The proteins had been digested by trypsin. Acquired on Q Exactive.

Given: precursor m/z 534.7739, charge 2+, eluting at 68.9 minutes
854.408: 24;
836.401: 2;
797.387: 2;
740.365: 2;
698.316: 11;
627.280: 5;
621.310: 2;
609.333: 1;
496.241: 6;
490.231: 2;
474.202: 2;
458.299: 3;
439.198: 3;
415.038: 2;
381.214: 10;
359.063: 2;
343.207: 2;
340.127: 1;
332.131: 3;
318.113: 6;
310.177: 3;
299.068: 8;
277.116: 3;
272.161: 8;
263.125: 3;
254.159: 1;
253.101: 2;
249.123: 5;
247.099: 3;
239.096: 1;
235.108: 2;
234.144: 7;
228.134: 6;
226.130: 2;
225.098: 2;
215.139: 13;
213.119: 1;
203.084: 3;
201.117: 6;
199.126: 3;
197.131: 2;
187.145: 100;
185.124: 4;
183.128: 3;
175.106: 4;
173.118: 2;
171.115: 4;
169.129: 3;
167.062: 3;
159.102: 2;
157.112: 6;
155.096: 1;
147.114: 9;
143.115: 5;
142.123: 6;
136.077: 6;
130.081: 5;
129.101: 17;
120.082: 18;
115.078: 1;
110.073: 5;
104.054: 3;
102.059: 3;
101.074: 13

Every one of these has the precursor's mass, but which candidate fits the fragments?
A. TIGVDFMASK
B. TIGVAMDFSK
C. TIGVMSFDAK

Choice B (TIGVAMDFSK). Matched b and y fragment ions: 7 for A, 10 for B and 6 for C.

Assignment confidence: confident, 99%
Fragment assignments: 187.145 = a2, 854.408 = y8, 120.082 = imm. F, 129.101 = y1-H2O, 215.139 = b2, 698.316 = y6, 381.214 = y3, 147.114 = y1, 272.161 = b3, 234.144 = y2, 228.134 = int GVA, 496.241 = y4, 318.113 = int AMD, 627.280 = y5, 104.054 = imm. M, 203.084 = int AM, 235.108 = int FS, 197.131 = b2-H2O, 797.387 = y7, 836.401 = y8-H2O